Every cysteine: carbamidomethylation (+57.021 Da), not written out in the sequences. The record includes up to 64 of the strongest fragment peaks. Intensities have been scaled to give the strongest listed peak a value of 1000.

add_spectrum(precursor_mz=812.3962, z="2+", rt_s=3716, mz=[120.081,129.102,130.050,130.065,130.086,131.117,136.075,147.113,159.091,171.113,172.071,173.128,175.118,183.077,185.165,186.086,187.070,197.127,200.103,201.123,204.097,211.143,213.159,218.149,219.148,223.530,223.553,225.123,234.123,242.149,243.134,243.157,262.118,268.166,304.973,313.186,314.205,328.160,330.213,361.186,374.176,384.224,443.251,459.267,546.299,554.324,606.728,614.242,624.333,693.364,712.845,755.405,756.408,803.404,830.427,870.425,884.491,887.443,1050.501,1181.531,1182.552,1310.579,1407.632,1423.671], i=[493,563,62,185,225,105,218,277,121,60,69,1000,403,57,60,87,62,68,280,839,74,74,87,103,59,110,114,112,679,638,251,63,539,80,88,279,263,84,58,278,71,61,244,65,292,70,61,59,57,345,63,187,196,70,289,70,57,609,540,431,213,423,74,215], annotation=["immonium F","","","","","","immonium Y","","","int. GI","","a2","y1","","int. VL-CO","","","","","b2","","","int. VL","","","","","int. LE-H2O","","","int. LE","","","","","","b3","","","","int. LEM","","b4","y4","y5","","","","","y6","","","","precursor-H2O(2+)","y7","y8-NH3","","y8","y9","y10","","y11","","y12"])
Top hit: TVLEMYGHFSGINR, 0.99
PTMs: none; Formula: C72H110N20O21S; Theoretical neutral mass: 1622.7875 Da; Share of listed intensity explained: 53%; Order not fixed by the main ion series: T1-V2, G11-N13

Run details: The analysed material came from Mus musculus. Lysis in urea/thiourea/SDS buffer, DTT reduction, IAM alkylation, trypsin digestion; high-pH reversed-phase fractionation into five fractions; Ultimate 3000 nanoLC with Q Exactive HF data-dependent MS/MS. The sample: material: male germ cells; fraction: fraction 5. Enzyme used for proteolysis: trypsin. Note that the data were acquired on Q Exactive HF with HCD fragmentation.